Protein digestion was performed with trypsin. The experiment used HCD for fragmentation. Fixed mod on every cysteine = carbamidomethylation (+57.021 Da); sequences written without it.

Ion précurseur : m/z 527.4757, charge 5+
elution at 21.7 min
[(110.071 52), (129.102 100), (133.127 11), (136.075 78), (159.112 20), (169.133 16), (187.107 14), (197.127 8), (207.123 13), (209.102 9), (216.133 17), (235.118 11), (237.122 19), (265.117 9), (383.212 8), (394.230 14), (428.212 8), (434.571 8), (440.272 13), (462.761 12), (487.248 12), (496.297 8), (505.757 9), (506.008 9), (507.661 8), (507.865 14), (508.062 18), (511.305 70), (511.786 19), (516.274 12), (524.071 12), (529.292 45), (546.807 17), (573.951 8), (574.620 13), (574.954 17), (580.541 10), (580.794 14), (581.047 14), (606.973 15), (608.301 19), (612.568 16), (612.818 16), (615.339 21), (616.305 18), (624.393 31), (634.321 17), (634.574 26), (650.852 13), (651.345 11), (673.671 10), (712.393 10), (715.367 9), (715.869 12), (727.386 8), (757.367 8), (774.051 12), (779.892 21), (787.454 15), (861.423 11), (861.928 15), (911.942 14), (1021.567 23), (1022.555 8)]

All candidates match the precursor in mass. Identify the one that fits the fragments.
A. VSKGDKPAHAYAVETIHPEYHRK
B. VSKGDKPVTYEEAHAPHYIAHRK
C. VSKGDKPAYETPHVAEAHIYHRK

Chosen: B (VSKGDKPVTYEEAHAPHYIAHRK). Matched b and y ions: 7 for A, 21 for B and 7 for C.

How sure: 99%
Interpreted peaks: 129.102 y1-H2O, 136.075 Y immonium, 511.305 y4, 110.071 H immonium, 529.292 b10-H2O^2+, 624.393 y5, 1021.567 y8, 615.339 b6, 779.892 y13^2+, 159.112 a2, 608.301 y15^3+, 237.122 internal TY-CO, 508.062 y22^5+ 13C2, 616.305 b17^3+, 574.954 y14^3+ 13C, 546.807 y9^2+, 216.133 internal SK, 169.133 internal PV-CO, 861.928 y14^2+ 13C, 787.454 y6, 507.865 y22^5+ 13C, 911.942 y15^2+, 394.230 y6^2+, 187.107 b2, 574.620 y14^3+, 650.852 y11^2+, 440.272 y3, 462.761 y7^2+, 487.248 b5, 524.071 parent-NH3^5+, 715.869 y12^2+ 13C, 861.423 y14^2+, 235.118 b5-H2O^2+, 673.671 y17^3+, 712.393 b7, 209.102 internal AH, 265.117 internal TY, 715.367 y12^2+, 507.661 y22^5+, 197.127 internal PV